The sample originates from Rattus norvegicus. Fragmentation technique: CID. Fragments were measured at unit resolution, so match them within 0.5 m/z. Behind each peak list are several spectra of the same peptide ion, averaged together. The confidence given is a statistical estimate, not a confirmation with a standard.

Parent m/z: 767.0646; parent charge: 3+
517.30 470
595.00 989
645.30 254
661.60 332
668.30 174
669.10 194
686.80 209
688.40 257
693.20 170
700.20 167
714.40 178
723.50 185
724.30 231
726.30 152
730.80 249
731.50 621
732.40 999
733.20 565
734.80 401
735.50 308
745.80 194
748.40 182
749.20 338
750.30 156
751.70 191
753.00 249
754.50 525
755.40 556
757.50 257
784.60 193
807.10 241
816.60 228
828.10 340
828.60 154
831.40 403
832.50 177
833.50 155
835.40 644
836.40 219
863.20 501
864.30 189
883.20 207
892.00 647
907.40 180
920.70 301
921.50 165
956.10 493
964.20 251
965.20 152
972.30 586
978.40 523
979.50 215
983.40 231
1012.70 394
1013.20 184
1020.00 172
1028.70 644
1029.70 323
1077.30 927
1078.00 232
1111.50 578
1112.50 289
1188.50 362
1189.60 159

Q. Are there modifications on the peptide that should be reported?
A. Yes, it has carbamidomethylation on C7.

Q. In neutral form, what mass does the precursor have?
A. By the relation M = (m/z − 1.00728) × 3, M is 2298.172 Da.

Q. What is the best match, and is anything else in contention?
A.
1. KLGVENC(+57.02)YFPIFVSQGALEK, probability 0.99

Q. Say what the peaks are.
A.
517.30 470 y5
595.00 989 y11(2+)
645.30 254 y6
661.60 332 b11(2+)
668.30 174 y12(2+)
669.10 194 ?
686.80 209 ?
688.40 257 ?
693.20 170 ?
700.20 167 ?
714.40 178 ?
723.50 185 ?
724.30 231 ?
726.30 152 ?
730.80 249 ?
731.50 621 ?
732.40 999 y7
733.20 565 ?
734.80 401 b12(2+)
735.50 308 ?
745.80 194 ?
748.40 182 ?
749.20 338 ?
750.30 156 ?
751.70 191 ?
753.00 249 ?
754.50 525 ?
755.40 556 ?
757.50 257 ?
784.60 193 b13(2+)
807.10 241 ?
816.60 228 ?
828.10 340 b14(2+)
828.60 154 ?
831.40 403 y8
832.50 177 y8 iso1
833.50 155 ?
835.40 644 ?
836.40 219 ?
863.20 501 ?
864.30 189 ?
883.20 207 ?
892.00 647 b15(2+)
907.40 180 ?
920.70 301 b16(2+)
921.50 165 ?
956.10 493 b17(2+)
964.20 251 ?
965.20 152 ?
972.30 586 ?
978.40 523 y9
979.50 215 y9 iso1
983.40 231 ?
1012.70 394 b18(2+)
1013.20 184 ?
1020.00 172 ?
1028.70 644 ?
1029.70 323 ?
1077.30 927 b19(2+)
1078.00 232 ?
1111.50 578 b9
1112.50 289 b9 iso1
1188.50 362 y11
1189.60 159 y11 iso1

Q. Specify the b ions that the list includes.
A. b9, b11, b12, b13, b14, b15, b16, b17, b18 and b19.